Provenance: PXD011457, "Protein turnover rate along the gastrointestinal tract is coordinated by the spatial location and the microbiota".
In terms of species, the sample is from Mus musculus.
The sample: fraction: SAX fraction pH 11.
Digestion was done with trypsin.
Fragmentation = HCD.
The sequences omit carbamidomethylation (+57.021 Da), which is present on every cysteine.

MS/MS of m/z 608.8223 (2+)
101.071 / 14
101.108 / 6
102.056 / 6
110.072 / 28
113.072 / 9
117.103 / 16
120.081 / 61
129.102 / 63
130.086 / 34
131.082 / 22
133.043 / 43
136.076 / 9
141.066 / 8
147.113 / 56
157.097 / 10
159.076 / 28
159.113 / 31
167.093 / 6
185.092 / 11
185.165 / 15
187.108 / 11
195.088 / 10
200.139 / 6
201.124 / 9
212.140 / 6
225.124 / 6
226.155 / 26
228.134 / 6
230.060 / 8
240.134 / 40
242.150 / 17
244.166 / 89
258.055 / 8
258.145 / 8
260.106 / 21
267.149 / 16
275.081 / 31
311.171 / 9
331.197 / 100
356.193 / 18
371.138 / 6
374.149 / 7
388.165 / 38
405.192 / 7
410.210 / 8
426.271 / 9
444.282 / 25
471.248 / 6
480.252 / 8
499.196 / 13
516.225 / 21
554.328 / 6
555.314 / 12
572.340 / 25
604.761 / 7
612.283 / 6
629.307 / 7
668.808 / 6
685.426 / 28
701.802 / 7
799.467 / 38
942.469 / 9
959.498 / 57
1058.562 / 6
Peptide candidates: {"ASVCNLQISPK": 0.99}
Precursor error: +1.6 ppm
Intensity explained: 78%
Cleavages seen: 9 of 10
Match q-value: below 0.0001
Source protein: Phosphatidylinositol 4-phosphate 3-kinase C2 domain-containing subunit alpha (Pik3c2a, Q61194)
Protein positions: 253-263
Observed mass: 1215.630 Da
Fragment annotation:
mz,ion
331.197,y3
244.166,y2
129.102,y1-H2O
959.498,y8
147.113,y1
133.043,imm(C(cam))
240.134,b3-H2O
799.467,y7
388.165,int CNL
130.086,y1-NH3
275.081,int CN
159.113,int SV-CO
685.426,y6
159.076,b2
226.155,y2-H2O
572.340,y5
444.282,y4
131.082,a2
260.106,int VC
516.225,int CNLQ
356.193,int NLQ
242.150,int LQ
101.071,imm(Q)
555.314,y5-NH3
185.092,int SP
187.108,int SV
157.097,int SP-CO
942.469,y8-NH3
426.271,y4-H2O
201.124,int IS
258.145,b3
141.066,b2-H2O
480.252,y8^2
374.149,int VCN
471.248,y8-H2O^2
554.328,y5-H2O
101.108,imm(K)
1058.562,y9
228.134,int NL
200.139,int NL-CO